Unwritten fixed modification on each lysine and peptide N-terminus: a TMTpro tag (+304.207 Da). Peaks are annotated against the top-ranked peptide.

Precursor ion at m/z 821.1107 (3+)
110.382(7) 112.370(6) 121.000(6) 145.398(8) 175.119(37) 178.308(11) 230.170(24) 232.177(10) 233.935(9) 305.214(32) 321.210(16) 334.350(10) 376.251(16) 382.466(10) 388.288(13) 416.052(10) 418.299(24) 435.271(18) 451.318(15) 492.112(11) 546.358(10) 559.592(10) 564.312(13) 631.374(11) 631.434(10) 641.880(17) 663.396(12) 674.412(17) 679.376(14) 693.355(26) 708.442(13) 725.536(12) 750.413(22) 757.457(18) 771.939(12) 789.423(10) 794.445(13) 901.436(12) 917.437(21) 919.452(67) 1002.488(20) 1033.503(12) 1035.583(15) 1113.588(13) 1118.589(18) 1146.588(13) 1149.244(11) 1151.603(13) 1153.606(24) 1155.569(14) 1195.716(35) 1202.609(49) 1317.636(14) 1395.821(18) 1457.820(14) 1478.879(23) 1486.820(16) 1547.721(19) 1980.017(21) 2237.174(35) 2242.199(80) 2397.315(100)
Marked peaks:
| m/z | ion |
|---|---|
| 175.12 | y1 +R |
| 435.27 | y3 +FL |
| 564.31 | y4 +E |
| 693.36 | y5 +E |
| 919.45 | y7 +PE |
| 418.30 | b1 +L |
| 1195.72 | b5 |
| 641.88 | b6^2 +S |
| 1395.82 | b7 +L |
| 771.94 | b8^2 +M[+15.9949] |
| 901.44 | y7-H2O |
| 1002.49 | y8-CH4SO |
| 1202.61 | y10-CH4SO |
| 1317.64 | y11-CH4SO |
| 1547.72 | y13-CH4SO |
| 1980.02 | y14-CH4SO |
| 1478.88 | b8-CH4SO |
| 663.40 | KTE internal |
| 305.21 | tag ion |
First choice: LKTEDSLM[+15.9949]PEEEFLR
Assignment confidence: 99%
Chemical formula: C96[13C]14H179N21[15N]4O35S | Calculated mass: 2460.3067 Da | Mass error: +1.4 ppm | Matched intensity: 39% | Backbone bonds with an ion: 9 of 14 | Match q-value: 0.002 | Species: Mus musculus | Neutral mass: 2460.310 Da | Stretches of unproven order: K2-D5, P9-E10, F13-L14

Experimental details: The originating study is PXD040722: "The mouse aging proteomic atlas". This one is from Mus musculus. Recorded for this sample: strain: C57BL/6J; genotype: wild type; mixed in run: ages 6, 15, 24 and 30 months. The proteins had been digested by trypsin. The experiment used Orbitrap Fusion Lumos as its mass spectrometer.